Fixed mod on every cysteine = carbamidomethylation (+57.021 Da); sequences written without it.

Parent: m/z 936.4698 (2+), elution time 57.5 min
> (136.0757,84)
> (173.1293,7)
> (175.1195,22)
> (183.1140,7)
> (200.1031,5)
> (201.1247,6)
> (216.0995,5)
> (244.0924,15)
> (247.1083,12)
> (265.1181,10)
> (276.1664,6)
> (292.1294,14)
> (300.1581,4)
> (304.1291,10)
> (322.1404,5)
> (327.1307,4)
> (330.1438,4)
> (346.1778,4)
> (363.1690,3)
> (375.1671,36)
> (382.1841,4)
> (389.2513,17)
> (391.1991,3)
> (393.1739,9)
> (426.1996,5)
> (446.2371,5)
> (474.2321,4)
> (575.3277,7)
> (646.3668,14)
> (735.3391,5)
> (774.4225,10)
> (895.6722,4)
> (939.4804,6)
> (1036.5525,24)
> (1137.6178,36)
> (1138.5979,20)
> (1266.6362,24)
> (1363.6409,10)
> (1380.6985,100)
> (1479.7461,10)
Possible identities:
#1 AGYTVNETVYQAWLTR | secure, 99%
Molecular formula: C85H126N22O26
Monoisotopic mass: 1870.9214 Da
Precursor error: +2.0 ppm
Measured neutral mass: 1870.925 Da
Fragment assignments:
> (136.0757,84) [imm Y]
> (173.1293,7) [internal TV-CO]
> (175.1195,22) [y1]
> (183.1140,7) [internal TV-H2O]
> (200.1031,5) [internal QA]
> (201.1247,6) [internal TV]
> (216.0995,5) [internal NE-CO]
> (244.0924,15) [internal NE]
> (247.1083,12) [internal YT-H2O]
> (265.1181,10) [internal YT]
> (276.1664,6) [y2]
> (292.1294,14) [b3]
> (300.1581,4) [unassigned]
> (304.1291,10) [internal GYT-H2O]
> (322.1404,5) [internal GYT]
> (327.1307,4) [unassigned]
> (330.1438,4) [unassigned]
> (346.1778,4) [unassigned]
> (363.1690,3) [internal YQA]
> (375.1671,36) [b4-H2O]
> (382.1841,4) [unassigned]
> (389.2513,17) [y3]
> (391.1991,3) [internal VYQ]
> (393.1739,9) [b4]
> (426.1996,5) [unassigned]
> (446.2371,5) [unassigned]
> (474.2321,4) [b5-H2O]
> (575.3277,7) [y4]
> (646.3668,14) [y5]
> (735.3391,5) [b7]
> (774.4225,10) [y6]
> (895.6722,4) [unassigned]
> (939.4804,6) [unassigned]
> (1036.5525,24) [y8]
> (1137.6178,36) [y9]
> (1138.5979,20) [unassigned]
> (1266.6362,24) [y10]
> (1363.6409,10) [y11-NH3]
> (1380.6985,100) [y11]
> (1479.7461,10) [y12]

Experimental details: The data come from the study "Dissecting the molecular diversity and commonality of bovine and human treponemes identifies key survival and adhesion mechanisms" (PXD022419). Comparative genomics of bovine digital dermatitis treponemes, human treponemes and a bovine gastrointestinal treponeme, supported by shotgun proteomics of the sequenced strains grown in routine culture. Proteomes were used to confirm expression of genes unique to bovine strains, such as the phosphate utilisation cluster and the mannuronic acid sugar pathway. The sample: organism: Treponema pedis; material: cell pellet. Protein cleavage by trypsin. Spectrometer: Q Exactive.